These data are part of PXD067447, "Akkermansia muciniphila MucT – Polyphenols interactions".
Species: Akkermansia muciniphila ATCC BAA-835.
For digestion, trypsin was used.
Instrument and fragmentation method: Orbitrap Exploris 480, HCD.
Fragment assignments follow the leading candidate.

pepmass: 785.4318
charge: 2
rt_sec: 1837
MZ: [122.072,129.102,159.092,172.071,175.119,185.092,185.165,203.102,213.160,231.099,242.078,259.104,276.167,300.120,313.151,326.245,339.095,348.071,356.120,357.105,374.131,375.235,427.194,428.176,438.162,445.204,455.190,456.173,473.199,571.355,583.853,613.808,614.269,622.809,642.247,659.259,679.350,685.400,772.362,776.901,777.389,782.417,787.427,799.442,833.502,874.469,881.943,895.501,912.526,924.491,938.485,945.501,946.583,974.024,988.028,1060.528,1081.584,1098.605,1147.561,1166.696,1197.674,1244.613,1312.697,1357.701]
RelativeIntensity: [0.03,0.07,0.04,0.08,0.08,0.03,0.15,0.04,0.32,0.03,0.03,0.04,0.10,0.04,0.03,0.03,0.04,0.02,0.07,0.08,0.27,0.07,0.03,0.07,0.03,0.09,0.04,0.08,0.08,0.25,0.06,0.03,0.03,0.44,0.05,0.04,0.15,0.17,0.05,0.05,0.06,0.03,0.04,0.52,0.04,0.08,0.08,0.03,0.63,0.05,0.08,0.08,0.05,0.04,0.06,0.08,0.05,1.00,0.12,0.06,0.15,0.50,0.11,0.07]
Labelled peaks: y1+ at 175.119; y6+ at 787.427; y7+ at 874.469; y8+ at 945.501; y9+ at 1060.528; y10+ at 1147.561; y11+ at 1244.613; y11++ at 622.809; y12+ at 1357.701; y12++ at 679.350; b2+ at 213.160; b3+ at 326.245; y11-H2O++ at 613.808; a2+ at 185.165; int. PSD at 300.120
Top candidate: IVLPSDASQEELLR - 99%
Modifications: none
Formula: C68H116N18O24
Monoisotopic mass: 1568.8410 Da
Backbone bonds with an ion: 8 of 13
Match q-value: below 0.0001
Protein: Bifunctional protein FolD (folD, B2UM17)
Position in protein: 65-78
Species: Akkermansia muciniphila
Measured neutral mass: 1568.849 Da
Order taken from the database: I1-V2, Q9-L13
Probably mixed in: NGSDVWLNNPVVTR (2+), giving b2+ at 172.071; b3+ at 259.104; y2+ at 276.167; b4+ at 374.131; y3+ at 375.235; b5+ at 473.199; y5+ at 571.355; y6+ at 685.400; b7+ at 772.362; y7+ at 799.442; y8+ at 912.526; y9+ at 1098.605; y10+ at 1197.674; y11+ at 1312.697